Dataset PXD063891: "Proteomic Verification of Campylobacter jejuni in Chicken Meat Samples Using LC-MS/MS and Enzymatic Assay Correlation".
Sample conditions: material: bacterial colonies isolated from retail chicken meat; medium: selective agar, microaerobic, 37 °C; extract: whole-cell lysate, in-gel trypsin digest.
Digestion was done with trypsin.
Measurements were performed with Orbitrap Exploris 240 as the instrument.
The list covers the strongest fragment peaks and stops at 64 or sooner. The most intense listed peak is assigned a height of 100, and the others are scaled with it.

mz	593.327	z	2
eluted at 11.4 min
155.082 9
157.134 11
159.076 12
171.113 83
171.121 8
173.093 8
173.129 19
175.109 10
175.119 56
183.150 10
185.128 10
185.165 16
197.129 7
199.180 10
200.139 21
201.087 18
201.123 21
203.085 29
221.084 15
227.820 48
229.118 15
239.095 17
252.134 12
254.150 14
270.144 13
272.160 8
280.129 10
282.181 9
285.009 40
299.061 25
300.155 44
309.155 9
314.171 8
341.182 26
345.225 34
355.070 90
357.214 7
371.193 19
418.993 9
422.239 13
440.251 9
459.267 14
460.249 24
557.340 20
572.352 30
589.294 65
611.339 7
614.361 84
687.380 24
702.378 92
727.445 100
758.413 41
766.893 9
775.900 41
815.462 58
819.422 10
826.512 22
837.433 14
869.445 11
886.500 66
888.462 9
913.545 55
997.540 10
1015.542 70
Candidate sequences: {"AVEALLEDVAR": "near certain"}
Elemental formula: C51H88N14O18; Calculated monoisotopic mass: 1184.6401 Da; Matched intensity: 37%; Cleavages seen: 8 of 10
Fragment matches:
* 171.11 = b2
* 175.12 = y1
* 272.16 = a3
* 300.16 = b3
* 314.17 = int EAL
* 345.23 = y3
* 371.19 = b4
* 460.25 = y4
* 589.29 = y5
* 702.38 = y6
* 815.46 = y7
* 886.50 = y8
* 997.54 = y9-H2O
* 1015.54 = y9